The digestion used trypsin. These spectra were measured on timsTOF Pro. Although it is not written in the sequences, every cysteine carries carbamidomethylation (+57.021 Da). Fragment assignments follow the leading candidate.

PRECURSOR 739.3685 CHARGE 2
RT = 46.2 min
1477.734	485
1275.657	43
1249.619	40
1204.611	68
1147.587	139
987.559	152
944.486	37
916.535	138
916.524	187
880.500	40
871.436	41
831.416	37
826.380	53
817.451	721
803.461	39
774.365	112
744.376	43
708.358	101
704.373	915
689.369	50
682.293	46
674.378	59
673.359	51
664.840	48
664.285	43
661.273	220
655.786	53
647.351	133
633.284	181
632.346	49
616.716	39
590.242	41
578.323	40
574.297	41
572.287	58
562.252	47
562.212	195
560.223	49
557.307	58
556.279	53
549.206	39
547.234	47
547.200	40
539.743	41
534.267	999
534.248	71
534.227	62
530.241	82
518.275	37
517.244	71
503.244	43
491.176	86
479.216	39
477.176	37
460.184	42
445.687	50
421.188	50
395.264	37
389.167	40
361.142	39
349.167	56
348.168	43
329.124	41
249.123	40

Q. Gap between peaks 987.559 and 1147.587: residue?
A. Subtraction gives 160.028, which matches the residue mass of cysteine (C) with carbamidomethylation (160.031).

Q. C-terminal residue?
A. Arginine, i.e. R.

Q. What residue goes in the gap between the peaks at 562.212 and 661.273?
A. Subtraction gives 99.061, which matches the residue mass of valine (V) (99.068).

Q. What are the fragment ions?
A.
491.18,b5
517.24,y4-NH3
534.27,y4
562.21,b6
574.30,y10^2+
633.28,a7
647.35,y5
661.27,b7
664.84,y13-H2O^2+
704.37,y6
774.37,b8
817.45,y7
916.52,y8
944.49,b10
987.56,y9
1147.59,y10
1204.61,y11
1275.66,y12
1477.73,parent

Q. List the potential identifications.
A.
- MAAGCAVLGLPFDR (99%)

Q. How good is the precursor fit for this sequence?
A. Theoretical m/z = 739.3681, thus error = +0.5 ppm.

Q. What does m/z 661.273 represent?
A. The peak at m/z 661.273 belongs to b7, i.e. the first 7 residues (MAAGCAV), charge 1+.

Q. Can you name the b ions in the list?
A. b5, b6, b7, b8 and b10.

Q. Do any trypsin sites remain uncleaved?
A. No, none.